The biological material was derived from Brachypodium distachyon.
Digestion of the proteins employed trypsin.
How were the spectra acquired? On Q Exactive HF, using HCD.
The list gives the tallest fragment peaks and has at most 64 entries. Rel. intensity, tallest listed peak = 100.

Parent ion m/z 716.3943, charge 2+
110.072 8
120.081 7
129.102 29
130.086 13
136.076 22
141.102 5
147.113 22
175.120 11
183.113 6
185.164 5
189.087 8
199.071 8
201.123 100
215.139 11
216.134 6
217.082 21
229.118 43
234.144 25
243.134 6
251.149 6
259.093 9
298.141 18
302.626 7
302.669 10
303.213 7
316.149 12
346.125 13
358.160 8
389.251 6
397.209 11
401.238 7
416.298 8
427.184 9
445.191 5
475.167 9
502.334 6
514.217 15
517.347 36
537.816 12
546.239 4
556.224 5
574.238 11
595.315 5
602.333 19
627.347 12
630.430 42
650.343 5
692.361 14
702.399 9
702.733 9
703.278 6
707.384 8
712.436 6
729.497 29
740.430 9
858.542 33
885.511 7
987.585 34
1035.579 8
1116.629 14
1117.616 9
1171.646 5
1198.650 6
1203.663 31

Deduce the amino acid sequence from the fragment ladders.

Precursor record: m/z 716.3943 | charge 2+ | neutral mass 1430.774 Da.

The y-ion series, read from the C-terminus, with a start of 19.018 (water plus a proton):
y1 147.113: +128.095 = K
y2 303.213: +156.100 = R
y3 416.298: +113.085 = L/I
y4 517.347: +101.049 = T
y5 630.430: +113.083 = L/I
y6 729.497: +99.067 = V
y7 858.542: +129.045 = E
y8 987.585: +129.043 = E
y9 1116.629: +129.044 = E
y10 1203.663: +87.034 = S
Step from the final y ion to the whole peptide (MH+): 228.12 = possibly D + L/I, or E + V

b series read N-terminus first; origin at a proton (1.007):
b2 229.118: +228.111 = possibly D + L/I, or E + V, or M + P
b3 316.149: +87.031 = S
b4 445.191: +129.042 = E
b5 574.238: +129.047 = E
b6 703.278: +129.040 = E

Combined: <gap 228.111>SEEEVLTLRK. These steps give only the mass of each gap. I and L are not distinguished.

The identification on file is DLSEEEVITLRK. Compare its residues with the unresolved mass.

DL accounts for the 228.111 gap (calc. 228.111).
The whole peptide comes to 1430.762 Da, against 1430.774 measured.

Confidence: 99%
Labelled peaks: y1 at 147.113, y2 at 303.213, y3 at 416.298, y4 at 517.347, y5 at 630.430, y6 at 729.497, y7 at 858.542, y8 at 987.585, y9 at 1116.629, y10 at 1203.663, y10^2+ at 602.333, b2 at 229.118, b3 at 316.149, b4 at 445.191, b5 at 574.238, b6 at 703.278, y1-18 at 129.102, y1-17 at 130.086, b3-18 at 298.141, b4-18 at 427.184, b5-18 at 556.224, a2 at 201.123, a5 at 546.239, parent-18^2+ at 707.384, internal SE-28 at 189.087, internal SE-18 at 199.071, internal IT at 215.139, internal SE at 217.082, internal EE at 259.093, internal SEE at 346.125, internal SEEE at 475.167
Probable second peptide in the scan: LEDLRIPPTYSK/2 at m/z 716.40, with y2 at 234.144, b2 at 243.134, b3 at 358.160, y3 at 397.209, b5 at 627.347, y6 at 692.361, b6 at 740.430, b9 at 1035.579, b10 at 1198.650